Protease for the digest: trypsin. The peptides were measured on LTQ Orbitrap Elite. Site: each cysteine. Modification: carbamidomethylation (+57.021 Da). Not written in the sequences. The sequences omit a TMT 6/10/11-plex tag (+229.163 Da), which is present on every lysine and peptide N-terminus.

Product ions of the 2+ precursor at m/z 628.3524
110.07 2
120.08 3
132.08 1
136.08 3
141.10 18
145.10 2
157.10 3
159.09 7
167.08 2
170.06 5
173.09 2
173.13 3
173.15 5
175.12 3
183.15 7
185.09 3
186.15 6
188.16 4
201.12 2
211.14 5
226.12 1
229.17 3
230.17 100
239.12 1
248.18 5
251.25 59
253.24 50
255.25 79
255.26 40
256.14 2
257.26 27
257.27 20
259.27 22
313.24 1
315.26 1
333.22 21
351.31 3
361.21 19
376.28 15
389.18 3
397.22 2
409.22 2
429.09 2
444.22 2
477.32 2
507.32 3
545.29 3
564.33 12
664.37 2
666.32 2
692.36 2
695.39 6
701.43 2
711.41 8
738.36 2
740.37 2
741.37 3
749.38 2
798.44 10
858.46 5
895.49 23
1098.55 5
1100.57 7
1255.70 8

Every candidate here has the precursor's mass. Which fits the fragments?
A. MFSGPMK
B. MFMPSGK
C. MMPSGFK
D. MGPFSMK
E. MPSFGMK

E
In terms of matched b and y ions, the counts are 5 for A, 3 for B, 3 for C, 5 for D and 10 for E.

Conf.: almost certain
Ions assigned: 120.08 imm. F; 230.17 cleaved tag; 333.22 a1; 361.21 b1; 376.28 y1; 507.32 y2; 545.29 b3; 564.33 y3; 664.37 a4; 692.36 b4; 711.41 y4; 749.38 b5; 798.44 y5; 895.49 y6; 1255.70 prec